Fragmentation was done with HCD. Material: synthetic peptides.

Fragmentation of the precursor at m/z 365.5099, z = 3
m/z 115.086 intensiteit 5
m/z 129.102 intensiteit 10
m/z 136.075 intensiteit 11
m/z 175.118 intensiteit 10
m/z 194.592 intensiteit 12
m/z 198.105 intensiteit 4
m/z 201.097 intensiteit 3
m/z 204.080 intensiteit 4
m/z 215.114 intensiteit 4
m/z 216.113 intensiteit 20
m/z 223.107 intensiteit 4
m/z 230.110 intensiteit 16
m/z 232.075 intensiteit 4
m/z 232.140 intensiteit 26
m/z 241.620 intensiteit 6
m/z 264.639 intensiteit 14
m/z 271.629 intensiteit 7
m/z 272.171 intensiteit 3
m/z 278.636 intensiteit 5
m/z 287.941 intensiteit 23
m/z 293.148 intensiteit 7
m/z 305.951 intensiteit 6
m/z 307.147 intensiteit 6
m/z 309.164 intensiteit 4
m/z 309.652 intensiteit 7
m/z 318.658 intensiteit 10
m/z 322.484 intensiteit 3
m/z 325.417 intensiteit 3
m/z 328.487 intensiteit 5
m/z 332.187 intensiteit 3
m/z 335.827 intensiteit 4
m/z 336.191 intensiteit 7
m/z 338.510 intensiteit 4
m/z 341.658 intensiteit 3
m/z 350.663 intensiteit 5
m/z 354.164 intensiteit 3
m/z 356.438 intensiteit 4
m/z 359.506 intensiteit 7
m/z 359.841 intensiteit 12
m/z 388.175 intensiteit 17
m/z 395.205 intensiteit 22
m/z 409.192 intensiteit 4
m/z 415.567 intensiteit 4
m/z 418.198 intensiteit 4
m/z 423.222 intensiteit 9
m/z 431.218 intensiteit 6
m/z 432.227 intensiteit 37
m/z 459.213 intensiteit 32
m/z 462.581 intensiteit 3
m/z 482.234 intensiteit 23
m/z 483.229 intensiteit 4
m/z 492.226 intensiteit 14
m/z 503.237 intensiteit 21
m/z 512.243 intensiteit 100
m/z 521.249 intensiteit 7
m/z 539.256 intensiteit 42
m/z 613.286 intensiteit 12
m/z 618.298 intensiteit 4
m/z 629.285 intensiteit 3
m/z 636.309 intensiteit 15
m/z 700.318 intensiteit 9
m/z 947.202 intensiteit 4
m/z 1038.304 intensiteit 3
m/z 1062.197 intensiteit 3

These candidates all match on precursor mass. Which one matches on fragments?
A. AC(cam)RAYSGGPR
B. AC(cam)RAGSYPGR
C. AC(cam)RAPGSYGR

Candidate C: AC(cam)RAPGSYGR.

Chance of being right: 99%
Marked peaks: imm(Y) at 136.075, y1 at 175.118, b3^2+ at 194.592, y3^2+ at 198.105, a2 at 204.080, y2-NH3 at 215.114, b4^2+ at 230.110, b2 at 232.075, y2 at 232.140, y4^2+ at 241.620, b5^2+ at 278.636, b6^2+ at 307.147, y6-H2O^2+ at 309.652, y6^2+ at 318.658, b7-H2O^2+ at 341.658, b7^2+ at 350.663, precursor-H2O^3+ at 359.506, b3 at 388.175, y3 at 395.205, y8-H2O^2+ at 423.222, a4 at 431.218, y8^2+ at 432.227, b4 at 459.213, y4 at 482.234, y9-H2O^2+ at 503.237, y9^2+ at 512.243, y5-H2O at 521.249, y5 at 539.256, b6 at 613.286, y6-H2O at 618.298, y6 at 636.309, b7 at 700.318